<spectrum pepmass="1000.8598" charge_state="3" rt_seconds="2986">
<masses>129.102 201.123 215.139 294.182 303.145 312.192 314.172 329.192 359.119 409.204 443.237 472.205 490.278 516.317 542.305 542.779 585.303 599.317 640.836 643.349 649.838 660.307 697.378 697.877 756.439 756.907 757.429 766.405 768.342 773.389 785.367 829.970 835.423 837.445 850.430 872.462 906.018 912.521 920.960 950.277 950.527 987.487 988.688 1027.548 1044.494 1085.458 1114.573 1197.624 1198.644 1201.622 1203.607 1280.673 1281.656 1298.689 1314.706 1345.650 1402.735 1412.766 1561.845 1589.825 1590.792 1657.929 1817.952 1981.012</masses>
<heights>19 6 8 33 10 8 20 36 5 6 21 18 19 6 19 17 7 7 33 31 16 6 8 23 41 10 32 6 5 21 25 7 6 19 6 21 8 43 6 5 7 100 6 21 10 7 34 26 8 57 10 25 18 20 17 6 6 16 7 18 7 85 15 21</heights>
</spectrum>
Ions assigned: internal-SL at 201.123; internal-LT at 215.139; internal-PLT-H2O at 294.182; internal-PLT at 312.192; y3+ at 329.192; y4+ at 443.237; b3+ at 490.278; y5+ at 542.305; b9++ at 542.779; b10++ at 599.317; b11-H2O++ at 640.836; y6+ at 643.349; b11++ at 649.838; b12-H2O++ at 697.378; b12-NH3++ at 697.877; y7+ at 756.439; b13++ at 756.907; b6+ at 773.389; b15-NH3++ at 835.423; b7+ at 872.462; y9+ at 912.521; b8+ at 987.487; y10+ at 1027.548; y11+ at 1114.573; b10+ at 1197.624; y12+ at 1201.622; b11-H2O+ at 1280.673; b11-NH3+ at 1281.656; b11+ at 1298.689; y13+ at 1314.706; y16+ at 1589.825
Call: [Carbamidomethyl]-YRIPADVDPLTITSSLSSDGVLTVNGPR
Confidence: 65%

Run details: The biological source of the sample is Homo sapiens. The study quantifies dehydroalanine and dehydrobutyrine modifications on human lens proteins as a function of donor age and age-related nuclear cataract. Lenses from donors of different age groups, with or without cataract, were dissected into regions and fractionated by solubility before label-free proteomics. For digestion, trypsin was used. Fragmentation was carried out by HCD, with Q Exactive as the instrument.